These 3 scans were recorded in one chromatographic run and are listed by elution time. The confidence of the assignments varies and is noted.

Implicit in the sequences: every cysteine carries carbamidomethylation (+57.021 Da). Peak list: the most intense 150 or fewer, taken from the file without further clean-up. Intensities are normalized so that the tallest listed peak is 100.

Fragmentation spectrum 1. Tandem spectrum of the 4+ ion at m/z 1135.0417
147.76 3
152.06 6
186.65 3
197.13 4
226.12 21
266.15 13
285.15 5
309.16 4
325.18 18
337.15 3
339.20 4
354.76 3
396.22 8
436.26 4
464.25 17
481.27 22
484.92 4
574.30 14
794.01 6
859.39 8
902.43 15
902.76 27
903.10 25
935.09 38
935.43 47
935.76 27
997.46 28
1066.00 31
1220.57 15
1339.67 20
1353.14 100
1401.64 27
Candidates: no peptide assigned

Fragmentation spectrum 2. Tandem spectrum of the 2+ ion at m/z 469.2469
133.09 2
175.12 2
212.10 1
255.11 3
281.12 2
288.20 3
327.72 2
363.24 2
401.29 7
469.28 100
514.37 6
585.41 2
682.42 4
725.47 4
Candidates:
#1 NAT(ph)GLILR, probability 0.99
Assignments: 175.12 -> y(1), 288.20 -> y(2), 327.72 -> y(6)-H3PO4^2, 363.24 -> y(7)-H3PO4^2, 401.29 -> y(3), 514.37 -> y(4), 725.47 -> y(7)-H3PO4

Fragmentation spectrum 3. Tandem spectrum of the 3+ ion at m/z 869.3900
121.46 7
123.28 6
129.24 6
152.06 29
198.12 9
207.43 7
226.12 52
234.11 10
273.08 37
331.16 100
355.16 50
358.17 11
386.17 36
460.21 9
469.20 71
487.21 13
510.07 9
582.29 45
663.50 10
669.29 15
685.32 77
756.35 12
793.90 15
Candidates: none found

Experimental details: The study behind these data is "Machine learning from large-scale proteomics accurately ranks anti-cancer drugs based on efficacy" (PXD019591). This sample is of Homo sapiens origin. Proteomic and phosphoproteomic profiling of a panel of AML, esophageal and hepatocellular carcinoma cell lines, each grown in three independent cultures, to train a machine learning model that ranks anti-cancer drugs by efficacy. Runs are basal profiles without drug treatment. Sample details: material: cancer cell line. Peptides were produced with trypsin as the protease. Mass spectrometer: Q Exactive Plus.